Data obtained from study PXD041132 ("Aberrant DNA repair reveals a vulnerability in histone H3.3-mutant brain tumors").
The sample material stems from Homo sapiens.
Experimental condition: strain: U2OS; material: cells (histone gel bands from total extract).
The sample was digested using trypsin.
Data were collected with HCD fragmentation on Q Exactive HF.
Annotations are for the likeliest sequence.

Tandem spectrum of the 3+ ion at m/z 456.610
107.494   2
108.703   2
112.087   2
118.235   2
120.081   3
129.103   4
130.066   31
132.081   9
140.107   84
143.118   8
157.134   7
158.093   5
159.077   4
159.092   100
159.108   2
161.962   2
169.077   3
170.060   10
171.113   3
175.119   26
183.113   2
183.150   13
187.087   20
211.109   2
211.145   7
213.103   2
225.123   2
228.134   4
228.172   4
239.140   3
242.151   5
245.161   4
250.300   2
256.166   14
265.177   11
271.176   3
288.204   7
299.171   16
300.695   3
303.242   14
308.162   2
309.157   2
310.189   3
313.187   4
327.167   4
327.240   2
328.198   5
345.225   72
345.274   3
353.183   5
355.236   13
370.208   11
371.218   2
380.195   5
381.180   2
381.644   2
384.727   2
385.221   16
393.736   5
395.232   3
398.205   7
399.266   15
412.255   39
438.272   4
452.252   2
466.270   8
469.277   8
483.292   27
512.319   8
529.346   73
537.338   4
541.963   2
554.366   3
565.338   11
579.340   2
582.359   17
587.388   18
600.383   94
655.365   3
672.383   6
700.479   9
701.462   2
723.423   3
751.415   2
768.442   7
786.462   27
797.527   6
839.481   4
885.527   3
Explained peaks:
mz,ion
159.092,imm(W)
600.383,y5
412.255,int. IAQV
483.292,b5
786.462,y6
175.119,y1
582.359,b6
299.171,int. AQV
385.221,y6-NH3^2+
355.236,b4
565.338,b6-NH3
370.208,int. GIAQ
143.118,a2
466.270,b5-NH3
768.442,b7
158.093,y1-NH3
242.151,int. GIA
393.736,y6^2+
313.187,int. IAQ
171.113,b2
300.695,y5^2+
554.366,a6
885.527,y7
751.415,b7-NH3
112.087,imm(R-NH3)
384.727,y6-H2O^2+
327.240,a4
Assignment: IGIAQVWLPSKR
How sure: 0.98
Chemical formula: C64H106N18O15; Calculated mass: 1366.8085 Da; Cleavages seen: 6 of 11; Protein: Nuclear pore membrane glycoprotein 210-like (NUP210L, Q5VU65); Residues: 701-712; Measured neutral mass: 1366.808 Da; Stretches of unproven order: I1-G2, I3-A4, L8-K11